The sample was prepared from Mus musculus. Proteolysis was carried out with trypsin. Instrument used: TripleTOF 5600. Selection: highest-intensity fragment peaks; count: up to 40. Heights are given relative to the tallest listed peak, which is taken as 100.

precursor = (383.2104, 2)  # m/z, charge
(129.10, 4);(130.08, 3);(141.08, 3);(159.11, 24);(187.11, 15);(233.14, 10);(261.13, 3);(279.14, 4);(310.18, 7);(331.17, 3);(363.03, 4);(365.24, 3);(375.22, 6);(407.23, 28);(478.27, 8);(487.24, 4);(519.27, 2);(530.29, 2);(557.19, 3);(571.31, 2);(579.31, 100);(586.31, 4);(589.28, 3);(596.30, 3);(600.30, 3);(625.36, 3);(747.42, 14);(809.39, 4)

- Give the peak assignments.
  129.10 y1-H2O | 159.11 a2 | 187.11 b2 | 261.13 internal PY | 310.18 y2 | 407.23 y3 | 478.27 y4 | 579.31 y5

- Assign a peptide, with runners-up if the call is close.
  SVTAPYK
Confidence: near certain